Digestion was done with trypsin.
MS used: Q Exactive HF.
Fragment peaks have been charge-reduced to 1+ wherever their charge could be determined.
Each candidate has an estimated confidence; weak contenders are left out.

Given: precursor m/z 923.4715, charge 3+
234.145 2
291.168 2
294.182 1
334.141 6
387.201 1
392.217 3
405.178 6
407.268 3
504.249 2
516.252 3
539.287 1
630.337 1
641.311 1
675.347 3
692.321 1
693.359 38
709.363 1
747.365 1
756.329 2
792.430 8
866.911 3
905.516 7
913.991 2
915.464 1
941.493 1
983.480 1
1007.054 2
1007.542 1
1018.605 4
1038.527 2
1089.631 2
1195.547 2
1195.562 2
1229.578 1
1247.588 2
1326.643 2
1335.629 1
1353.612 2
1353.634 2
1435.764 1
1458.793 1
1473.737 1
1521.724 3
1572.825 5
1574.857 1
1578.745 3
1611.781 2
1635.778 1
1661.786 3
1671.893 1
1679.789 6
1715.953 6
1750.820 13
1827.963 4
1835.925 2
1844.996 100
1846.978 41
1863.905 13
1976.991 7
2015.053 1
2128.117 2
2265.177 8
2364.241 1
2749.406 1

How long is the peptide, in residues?
Residues: 28.

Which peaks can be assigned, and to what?
234.145	y2+ +SK
291.168	y3+ +G
392.217	y4+ +T
539.287	y5+ +F
693.359	y7+ +PG
792.430	y8+ +V
905.516	y9+ +L
1018.605	y10+ +L
1089.631	y11+ +A
1007.054	y21++
2128.117	y22+ +D
2265.177	y23+ +H
2364.241	y24+ +V
334.141	b3+ +GEF
405.178	b4+ +A
504.249	b5+ +V
641.311	b6+ +H
756.329	b7+ +D
983.480	b9+ +AR
1195.547	b11+ +PD
1353.612	b13+ +GT
1521.724	b15+ +PA
1578.745	b16+ +G
1679.789	b17+ +T
1750.820	b18+ +A
1863.905	b19+ +L
1976.991	b20+ +L
1038.527	b21++ +V
675.347	y7-H2O+
1671.893	y18-NH3+
1335.629	b13-H2O+
1661.786	b17-H2O+
866.911	b18-H2O++
1835.925	a19+

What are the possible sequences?
#1 GEFAVHDARPDGTPAGTALLVPGFTGSK (prob. 0.99)

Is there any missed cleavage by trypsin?
Zero missed sites.

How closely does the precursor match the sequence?
Error in ppm: -0.1 (calculated m/z 923.4716).

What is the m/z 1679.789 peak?
It is b17+ at m/z 1679.789: the first 17 residues (GEFAVHDARPDGTPAGT), charge 1+.